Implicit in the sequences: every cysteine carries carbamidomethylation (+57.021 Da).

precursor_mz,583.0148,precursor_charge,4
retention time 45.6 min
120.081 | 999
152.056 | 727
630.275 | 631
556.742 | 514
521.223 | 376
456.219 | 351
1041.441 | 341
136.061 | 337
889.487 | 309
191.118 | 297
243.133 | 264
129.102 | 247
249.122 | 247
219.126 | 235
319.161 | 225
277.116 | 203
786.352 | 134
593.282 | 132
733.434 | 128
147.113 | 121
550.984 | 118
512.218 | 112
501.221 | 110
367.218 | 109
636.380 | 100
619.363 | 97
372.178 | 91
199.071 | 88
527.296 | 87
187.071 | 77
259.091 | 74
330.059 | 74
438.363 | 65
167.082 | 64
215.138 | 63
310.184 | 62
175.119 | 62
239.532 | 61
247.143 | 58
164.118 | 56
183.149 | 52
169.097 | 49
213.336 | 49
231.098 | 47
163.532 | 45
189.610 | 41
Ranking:
* IEEELGDNAVFAGEN(deam)FHHGDK, 90%
PTMs: deamidation on N15; Share of listed intensity explained: 57%; Bond coverage: 11 of 20; Protein: Enolase 1 (ENO1, P00924); Position in protein: 416-436; Precursor neutral mass: 2328.030 Da; Stretches of unproven order: I1-E2, L5-D7, N8-V10, G13-F16, G19-D20
Ions assigned: 147.113 y1, 319.161 y3, 456.219 y4, 593.282 y5, 1041.441 y9, 521.223 y9²⁺, 556.742 y10²⁺, 630.275 y11²⁺, 243.133 b2, 372.178 b3, 501.221 b4, 786.352 b7, 129.102 y1-H2O, 512.218 y9-H2O²⁺, 215.138 a2, 187.071 internal GE, 231.098 internal EE-CO, 247.143 internal VF, 259.091 internal EE, 120.081 immonium F

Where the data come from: Sample species: Homo sapiens. Enzymatic digestion was performed using trypsin. Instrument = Q Exactive Plus.